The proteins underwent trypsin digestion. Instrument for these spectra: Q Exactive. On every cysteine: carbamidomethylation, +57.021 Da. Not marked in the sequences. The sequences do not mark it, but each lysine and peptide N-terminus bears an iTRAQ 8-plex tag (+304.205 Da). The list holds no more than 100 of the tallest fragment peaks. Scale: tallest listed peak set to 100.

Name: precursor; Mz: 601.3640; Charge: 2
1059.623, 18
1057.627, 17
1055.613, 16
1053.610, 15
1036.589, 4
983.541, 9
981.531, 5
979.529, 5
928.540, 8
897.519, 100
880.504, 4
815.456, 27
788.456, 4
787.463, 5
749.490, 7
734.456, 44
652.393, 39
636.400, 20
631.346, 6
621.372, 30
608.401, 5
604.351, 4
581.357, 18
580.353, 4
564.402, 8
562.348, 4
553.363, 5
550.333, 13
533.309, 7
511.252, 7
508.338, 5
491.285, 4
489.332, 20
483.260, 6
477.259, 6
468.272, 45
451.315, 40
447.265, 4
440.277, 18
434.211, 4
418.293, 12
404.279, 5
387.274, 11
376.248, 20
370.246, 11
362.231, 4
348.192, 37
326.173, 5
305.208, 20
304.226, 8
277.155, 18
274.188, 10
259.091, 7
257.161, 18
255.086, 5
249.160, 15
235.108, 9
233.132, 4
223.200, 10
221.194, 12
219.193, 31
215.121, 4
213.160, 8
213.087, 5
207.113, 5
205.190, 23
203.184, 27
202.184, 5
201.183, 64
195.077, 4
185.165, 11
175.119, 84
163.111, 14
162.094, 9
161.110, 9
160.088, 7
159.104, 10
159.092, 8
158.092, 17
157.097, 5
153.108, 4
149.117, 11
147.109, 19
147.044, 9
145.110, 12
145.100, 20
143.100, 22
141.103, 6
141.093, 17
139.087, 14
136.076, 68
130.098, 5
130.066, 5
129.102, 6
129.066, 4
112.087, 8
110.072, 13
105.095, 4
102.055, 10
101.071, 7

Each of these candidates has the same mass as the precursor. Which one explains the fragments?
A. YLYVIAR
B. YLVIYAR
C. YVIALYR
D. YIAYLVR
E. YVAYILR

Candidate D.

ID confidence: 0.99
Matched peaks: y(1)+ at 175.119, y(2)+ at 274.188, y(3)+ at 387.274, y(4)+ at 550.333, y(5)+ at 621.372, y(6)+ at 734.456, b(1)+ at 468.272, b(2)+ at 581.357, b(3)+ at 652.393, b(4)+ at 815.456, b(5)+ at 928.540, y(1)-NH3+ at 158.092, y(2)-NH3+ at 257.161, y(3)-NH3+ at 370.246, y(4)-NH3+ at 533.309, y(5)-NH3+ at 604.351, a(1)+ at 440.277, a(2)+ at 553.363, a(4)+ at 787.463, int IAY at 348.192, R-NH3 immonium at 112.087, Y immonium at 136.076